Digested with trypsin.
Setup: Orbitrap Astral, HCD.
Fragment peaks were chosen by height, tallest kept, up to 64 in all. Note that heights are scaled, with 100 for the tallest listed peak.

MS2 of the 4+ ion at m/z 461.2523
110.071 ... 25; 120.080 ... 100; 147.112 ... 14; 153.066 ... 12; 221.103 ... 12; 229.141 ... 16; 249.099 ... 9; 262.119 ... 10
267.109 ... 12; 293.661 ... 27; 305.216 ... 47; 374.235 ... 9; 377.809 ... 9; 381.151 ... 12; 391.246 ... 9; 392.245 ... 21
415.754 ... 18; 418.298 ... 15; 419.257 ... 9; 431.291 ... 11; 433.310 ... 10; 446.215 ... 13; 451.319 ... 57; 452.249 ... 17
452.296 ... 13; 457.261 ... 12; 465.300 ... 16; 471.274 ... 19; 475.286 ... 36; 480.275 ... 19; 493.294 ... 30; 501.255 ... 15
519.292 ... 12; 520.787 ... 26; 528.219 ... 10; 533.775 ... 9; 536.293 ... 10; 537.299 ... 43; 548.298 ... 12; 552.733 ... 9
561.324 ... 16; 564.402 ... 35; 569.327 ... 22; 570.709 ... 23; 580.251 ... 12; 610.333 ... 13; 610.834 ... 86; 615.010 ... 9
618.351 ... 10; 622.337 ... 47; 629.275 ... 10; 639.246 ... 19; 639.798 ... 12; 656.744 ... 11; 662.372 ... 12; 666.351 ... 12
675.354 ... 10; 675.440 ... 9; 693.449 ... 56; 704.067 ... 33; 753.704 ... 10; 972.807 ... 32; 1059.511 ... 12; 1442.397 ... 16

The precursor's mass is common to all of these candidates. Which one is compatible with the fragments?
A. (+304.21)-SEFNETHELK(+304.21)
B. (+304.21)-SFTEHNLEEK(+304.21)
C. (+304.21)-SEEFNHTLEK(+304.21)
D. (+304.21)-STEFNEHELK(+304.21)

Best fit: D
Matched b and y fragment ions: 6 for A, 3 for B, 3 for C and 12 for D.

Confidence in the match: 0.99
Assigned peaks:
m/z 120.080: immonium F
m/z 610.834: y7^2
m/z 451.319: y1
m/z 693.449: y3
m/z 622.337: b3
m/z 305.216: whole tag
m/z 537.299: y6^2
m/z 475.286: b2-H2O
m/z 564.402: y2
m/z 493.294: b2
m/z 110.071: immonium H
m/z 392.245: b1
m/z 471.274: y5-H2O^2
m/z 480.275: y5^2
m/z 415.754: y4^2
m/z 465.300: a2
m/z 381.151: int NEH
m/z 666.351: y8-H2O^2
m/z 639.798: b8^2
m/z 267.109: int EH
m/z 433.310: y1-H2O
m/z 262.119: int FN
m/z 675.354: y8^2
m/z 528.219: int FNEH
m/z 249.099: int EH-H2O
m/z 675.440: y3-H2O